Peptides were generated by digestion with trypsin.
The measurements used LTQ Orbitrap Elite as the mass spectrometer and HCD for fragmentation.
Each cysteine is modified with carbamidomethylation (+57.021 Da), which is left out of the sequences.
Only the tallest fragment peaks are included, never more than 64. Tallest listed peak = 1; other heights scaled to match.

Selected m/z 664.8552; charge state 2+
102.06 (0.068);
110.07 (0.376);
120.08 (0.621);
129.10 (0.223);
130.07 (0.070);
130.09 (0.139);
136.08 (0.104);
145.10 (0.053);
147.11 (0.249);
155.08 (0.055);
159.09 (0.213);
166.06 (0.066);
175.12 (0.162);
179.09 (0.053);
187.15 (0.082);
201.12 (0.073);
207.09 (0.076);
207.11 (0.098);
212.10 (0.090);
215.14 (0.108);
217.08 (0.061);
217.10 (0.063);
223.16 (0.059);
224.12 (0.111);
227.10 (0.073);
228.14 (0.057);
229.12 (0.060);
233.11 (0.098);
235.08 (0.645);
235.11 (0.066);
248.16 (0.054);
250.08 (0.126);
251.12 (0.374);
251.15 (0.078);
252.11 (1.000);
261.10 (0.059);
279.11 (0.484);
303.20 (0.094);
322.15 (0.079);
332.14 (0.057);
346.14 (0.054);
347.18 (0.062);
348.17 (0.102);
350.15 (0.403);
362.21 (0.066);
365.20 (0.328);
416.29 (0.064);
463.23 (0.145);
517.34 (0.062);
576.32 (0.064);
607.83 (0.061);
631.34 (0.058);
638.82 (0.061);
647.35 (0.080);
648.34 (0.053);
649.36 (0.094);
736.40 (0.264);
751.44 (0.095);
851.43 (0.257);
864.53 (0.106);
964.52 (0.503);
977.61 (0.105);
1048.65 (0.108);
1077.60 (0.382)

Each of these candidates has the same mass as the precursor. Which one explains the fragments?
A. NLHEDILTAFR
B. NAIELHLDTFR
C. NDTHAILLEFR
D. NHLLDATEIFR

D fits best.

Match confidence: 0.99
Labelled peaks: imm E (102.06) | imm H (110.07) | imm F (120.08) | y1 (175.12) | int. LD-CO (201.12) | int. HL-CO (223.16) | a2 (224.12) | int. LD (229.12) | b2-NH3 (235.08) | int. HL (251.15) | b2 (252.11) | b3-H2O (347.18) | b3-NH3 (348.17) | b3 (365.20) | y10 2+ (607.83) | y5-H2O (647.35) | y5-NH3 (648.34) | y6 (736.40) | y7 (851.43) | y8 (964.52) | y9 (1077.60)